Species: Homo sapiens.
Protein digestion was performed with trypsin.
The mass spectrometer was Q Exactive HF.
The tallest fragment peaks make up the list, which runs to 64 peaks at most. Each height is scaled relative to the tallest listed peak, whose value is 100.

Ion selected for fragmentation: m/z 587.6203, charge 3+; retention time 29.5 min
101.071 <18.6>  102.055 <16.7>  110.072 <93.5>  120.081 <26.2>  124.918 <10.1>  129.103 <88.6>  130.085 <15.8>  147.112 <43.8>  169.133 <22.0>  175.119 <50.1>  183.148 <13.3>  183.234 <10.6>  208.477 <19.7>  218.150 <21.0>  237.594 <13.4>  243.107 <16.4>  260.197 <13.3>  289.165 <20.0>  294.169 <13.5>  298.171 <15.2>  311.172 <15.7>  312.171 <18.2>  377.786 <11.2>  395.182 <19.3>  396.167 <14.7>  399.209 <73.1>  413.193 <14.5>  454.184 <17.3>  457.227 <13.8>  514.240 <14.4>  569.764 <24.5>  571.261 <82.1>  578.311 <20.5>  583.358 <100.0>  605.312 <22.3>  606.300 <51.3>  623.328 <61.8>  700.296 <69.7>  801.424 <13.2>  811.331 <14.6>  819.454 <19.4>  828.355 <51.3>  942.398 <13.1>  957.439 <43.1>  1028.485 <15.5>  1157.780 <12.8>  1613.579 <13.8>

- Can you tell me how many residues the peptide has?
  Length: 15 residues.

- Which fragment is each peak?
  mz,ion
175.119,y1+ +R
399.209,y3+ +SH
514.240,y4+ +D
571.261,y5+ +G
700.296,y6+ +E
828.355,y7+ +Q
942.398,y8+ +N
569.764,y10++ +PV
413.193,b3+ +QFH
623.328,b5+ +PL
312.171,b5++
819.454,b7+ +PV
294.169,y2-H2O+
811.331,y7-NH3+
395.182,b3-H2O+
396.167,b3-NH3+
605.312,b5-H2O+
606.300,b5-NH3+
101.071,a1+
243.107,internal NQ
311.172,internal PVN
102.055,E immonium
110.072,H immonium
120.081,F immonium

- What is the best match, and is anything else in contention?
  1. QFHPLPVNQEGDSHR: very high, 99%

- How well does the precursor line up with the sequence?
  Using the theoretical m/z of 587.6203, one obtains an error of 0.0 ppm.

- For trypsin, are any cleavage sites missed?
  No site was missed.

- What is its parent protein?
  FGGY carbohydrate kinase domain-containing protein (FGGY, Q96C11), residues 95 to 109.